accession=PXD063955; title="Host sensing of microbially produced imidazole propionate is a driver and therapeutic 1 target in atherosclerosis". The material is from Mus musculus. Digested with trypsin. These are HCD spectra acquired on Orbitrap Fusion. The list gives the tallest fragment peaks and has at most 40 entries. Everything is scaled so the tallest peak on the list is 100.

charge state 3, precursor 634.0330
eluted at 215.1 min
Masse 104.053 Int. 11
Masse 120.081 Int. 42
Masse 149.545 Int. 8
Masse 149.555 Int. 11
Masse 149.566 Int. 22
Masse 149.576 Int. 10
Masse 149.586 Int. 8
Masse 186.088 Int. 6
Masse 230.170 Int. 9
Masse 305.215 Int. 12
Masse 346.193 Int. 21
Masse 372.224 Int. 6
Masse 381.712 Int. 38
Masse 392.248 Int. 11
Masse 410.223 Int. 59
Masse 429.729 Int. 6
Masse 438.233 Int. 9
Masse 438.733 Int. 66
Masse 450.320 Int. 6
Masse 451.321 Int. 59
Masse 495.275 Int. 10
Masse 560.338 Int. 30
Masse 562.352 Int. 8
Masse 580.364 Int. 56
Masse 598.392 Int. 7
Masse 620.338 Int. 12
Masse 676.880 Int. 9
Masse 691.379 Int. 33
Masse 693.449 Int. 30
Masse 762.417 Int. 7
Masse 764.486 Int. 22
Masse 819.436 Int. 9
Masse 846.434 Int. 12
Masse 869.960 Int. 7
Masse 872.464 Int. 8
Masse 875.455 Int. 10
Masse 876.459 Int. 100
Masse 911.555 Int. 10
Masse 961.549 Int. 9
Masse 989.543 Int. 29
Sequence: (tmtpro)-SPAMAGGLFAIEK(tmtpro) (firm)
Chemical formula: C74[13C]14H144N16[15N]4O23S
Theoretical neutral mass: 1899.0785 Da
Precursor mass error: -0.7 ppm
Matched intensity: 58%
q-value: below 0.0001
Protein's organism: Mus musculus
Precursor neutral mass: 1899.077 Da
Assigned peaks: 451.321 = y_1 +K(tmtpro) | 580.364 = y_2 +E | 693.449 = y_3 +I | 764.486 = y_4 +A | 911.555 = y_5 +F | 392.248 = b_1 +(tmtpro)-S | 560.338 = b_3 +PA | 691.379 = b_4 +M | 762.417 = b_5 +A | 819.436 = b_6 +G | 876.459 = b_7 +G | 989.543 = b_8 +L | 562.352 = y_2-H2O | 961.549 = a_8 | 186.088 = int. AGG | 104.053 = Imm-M | 120.081 = Imm-F | 305.215 = whole tag